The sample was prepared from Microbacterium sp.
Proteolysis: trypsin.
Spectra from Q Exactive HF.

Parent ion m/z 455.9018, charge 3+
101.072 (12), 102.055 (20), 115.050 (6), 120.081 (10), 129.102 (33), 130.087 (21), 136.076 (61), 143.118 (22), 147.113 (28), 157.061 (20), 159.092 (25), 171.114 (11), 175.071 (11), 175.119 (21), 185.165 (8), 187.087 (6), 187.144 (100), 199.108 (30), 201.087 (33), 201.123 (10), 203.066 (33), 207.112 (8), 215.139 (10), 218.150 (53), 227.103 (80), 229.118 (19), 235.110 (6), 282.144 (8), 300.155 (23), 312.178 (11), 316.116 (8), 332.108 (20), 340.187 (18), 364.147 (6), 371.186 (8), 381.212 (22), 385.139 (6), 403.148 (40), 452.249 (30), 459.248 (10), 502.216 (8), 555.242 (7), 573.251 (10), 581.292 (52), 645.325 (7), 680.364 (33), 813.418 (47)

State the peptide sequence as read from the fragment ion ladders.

The precursor ion at m/z 455.9018 carries charge 3+, so its neutral mass is 1364.684 Da.

y series, read from the C-terminus, beginning at water plus a proton (19.018):
y1 147.113: +128.095 = K
y2 218.150: +71.037 = A
y3 381.212: +163.062 = Y
y4 452.249: +71.037 = A
y5 581.292: +129.043 = E
y6 680.364: +99.072 = V
Step from the final y ion to the whole peptide (MH+): 685.33 = residues not identified by this step

b ladder from the N-terminus, baseline proton = 1.007:
b2 203.066: +202.059 = a gap that could be A + M, or D + S
b3 332.108: +129.042 = E
b4 403.148: +71.040 = A
b5 502.216: +99.068 = V
b6 573.251: +71.035 = A

Joining the ladders at b 573.251 and y 680.364: 113.08 = L/I

The steps fix <202.059>EAVALVEAYAK, where a mass stands for residues that they leave open. L = Leu or Ile.

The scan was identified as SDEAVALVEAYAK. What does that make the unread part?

202.059: SD, 202.059 by calculation
Total: 1364.682 Da calculated, 1364.684 Da from the precursor.

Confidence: 99%
Peak assignments: 102.055 (immonium E), 129.102 (y1-H2O), 130.087 (y1-NH3), 136.076 (immonium Y), 143.118 (AV-CO internal), 147.113 (y1), 171.114 (AV internal), 175.071 (a2), 201.087 (EA internal), 201.123 (y2-NH3), 203.066 (b2), 207.112 (AY-CO internal), 218.150 (y2), 229.118 (VE internal), 235.110 (AY internal), 282.144 (y5-H2O^2+), 300.155 (EAV internal), 316.116 (DEA internal), 332.108 (b3), 381.212 (y3), 385.139 (b4-H2O), 403.148 (b4), 452.249 (y4), 502.216 (b5), 555.242 (b6-H2O), 573.251 (b6), 581.292 (y5), 680.364 (y6)